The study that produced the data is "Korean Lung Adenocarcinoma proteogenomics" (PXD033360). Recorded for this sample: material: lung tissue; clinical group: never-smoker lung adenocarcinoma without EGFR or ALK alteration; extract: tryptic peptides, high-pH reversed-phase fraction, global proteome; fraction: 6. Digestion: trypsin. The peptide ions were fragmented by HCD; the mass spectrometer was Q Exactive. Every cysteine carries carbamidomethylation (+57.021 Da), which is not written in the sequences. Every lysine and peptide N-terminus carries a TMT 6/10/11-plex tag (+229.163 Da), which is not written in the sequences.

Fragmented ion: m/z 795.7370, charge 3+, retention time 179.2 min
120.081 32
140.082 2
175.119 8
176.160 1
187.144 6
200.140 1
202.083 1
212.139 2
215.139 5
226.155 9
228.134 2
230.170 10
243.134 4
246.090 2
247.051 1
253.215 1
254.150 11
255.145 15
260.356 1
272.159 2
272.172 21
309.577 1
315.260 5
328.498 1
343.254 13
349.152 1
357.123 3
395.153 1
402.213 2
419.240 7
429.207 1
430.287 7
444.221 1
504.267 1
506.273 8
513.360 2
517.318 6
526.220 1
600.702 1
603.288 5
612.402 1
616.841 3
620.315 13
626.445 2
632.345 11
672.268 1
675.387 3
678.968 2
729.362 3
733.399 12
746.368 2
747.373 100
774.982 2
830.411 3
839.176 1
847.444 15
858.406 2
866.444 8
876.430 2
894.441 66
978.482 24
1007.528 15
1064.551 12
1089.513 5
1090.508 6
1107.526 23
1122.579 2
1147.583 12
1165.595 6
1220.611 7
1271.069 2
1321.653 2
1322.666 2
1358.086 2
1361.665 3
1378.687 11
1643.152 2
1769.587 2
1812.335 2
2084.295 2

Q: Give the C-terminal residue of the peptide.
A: Arginine, R.

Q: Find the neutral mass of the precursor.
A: The expression (m/z − 1.00728) × 3 evaluates to 2384.189 Da.

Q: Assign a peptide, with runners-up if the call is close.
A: LSSDDFLGTLEMNLNSFPR
Est. probability: 99%

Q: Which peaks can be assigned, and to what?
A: 120.08 = Imm-F, 175.12 = y(1), 187.14 = int TL-CO, 200.14 = int NL-CO, 202.08 = int NS, 215.14 = int TL, 228.13 = int NL, 230.17 = intact tag, 243.13 = int LE, 246.09 = int MN, 254.15 = int LGT-H2O, 255.15 = y(2)-NH3, 272.16 = int LGT, 272.17 = y(2), 315.26 = a(1), 343.25 = b(1), 349.15 = int NSF, 402.21 = y(3)-NH3, 419.24 = y(3), 429.21 = int NLNS, 430.29 = b(2), 506.27 = y(4), 517.32 = b(3), 603.29 = y(5)-NH3, 620.32 = y(5), 632.35 = b(4), 729.36 = b(5)-H2O, 733.40 = y(6), 747.37 = b(5), 830.41 = y(7)-NH3, 847.44 = y(7), 866.44 = a(6), 876.43 = b(6)-H2O, 894.44 = b(6), 978.48 = y(8), 1007.53 = b(7), 1064.55 = b(8), 1089.51 = y(9)-H2O, 1090.51 = y(9)-NH3, 1107.53 = y(9), 1147.58 = b(9)-H2O, 1165.60 = b(9), 1220.61 = y(10), 1321.65 = y(11), 1322.67 = y(11) isotope, 1378.69 = y(12)

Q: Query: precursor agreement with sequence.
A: Error in ppm: +0.3 (calculated m/z 795.7368).

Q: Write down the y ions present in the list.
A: y1, y2, y3, y4, y5, y6, y7, y8, y9, y10, y11 and y12.